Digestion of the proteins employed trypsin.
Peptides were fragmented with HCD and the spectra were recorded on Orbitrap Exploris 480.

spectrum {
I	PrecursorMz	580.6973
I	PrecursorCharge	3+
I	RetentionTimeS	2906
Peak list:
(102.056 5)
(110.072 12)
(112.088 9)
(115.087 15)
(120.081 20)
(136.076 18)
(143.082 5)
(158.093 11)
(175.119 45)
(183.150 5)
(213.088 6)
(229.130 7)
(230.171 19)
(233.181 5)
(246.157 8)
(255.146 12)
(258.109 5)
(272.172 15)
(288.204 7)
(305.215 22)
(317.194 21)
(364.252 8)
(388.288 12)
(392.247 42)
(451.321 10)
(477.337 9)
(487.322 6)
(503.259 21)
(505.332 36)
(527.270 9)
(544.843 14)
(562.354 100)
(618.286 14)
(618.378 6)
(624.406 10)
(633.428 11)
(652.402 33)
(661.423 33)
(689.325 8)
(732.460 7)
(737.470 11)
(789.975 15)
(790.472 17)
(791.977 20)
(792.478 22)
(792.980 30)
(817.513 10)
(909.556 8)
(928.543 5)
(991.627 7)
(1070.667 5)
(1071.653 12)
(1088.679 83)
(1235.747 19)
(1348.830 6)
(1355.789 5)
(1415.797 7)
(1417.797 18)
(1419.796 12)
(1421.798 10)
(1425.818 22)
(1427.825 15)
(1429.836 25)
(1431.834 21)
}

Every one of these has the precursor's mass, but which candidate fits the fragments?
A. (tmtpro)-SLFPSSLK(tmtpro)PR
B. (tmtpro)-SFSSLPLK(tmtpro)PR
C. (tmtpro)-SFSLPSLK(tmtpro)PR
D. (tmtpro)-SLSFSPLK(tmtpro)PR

A, which is (tmtpro)-SLFPSSLK(tmtpro)PR. Count the b and y ions that match: 11 for A, 4 for B, 4 for C and 7 for D.

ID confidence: very strong, 99%
Peak identities:
y7: 1088.679
y1: 175.119
b1: 392.247
b2: 505.332
b3: 652.402
cleaved tag: 305.215
imm. F: 120.081
y8: 1235.747
y2: 272.172
y7²⁺: 544.843
y2-NH3: 255.146
y7-NH3: 1071.653
int(SLK(tmtpro)): 633.428
y1-NH3: 158.093
a3: 624.406
int(PSSLK(tmtpro)): 817.513
imm. R-NH3: 112.088
a2: 477.337
a1: 364.252
y6: 991.627
y8²⁺: 618.378
b2-H2O: 487.322
y9: 1348.830
y7-H2O: 1070.667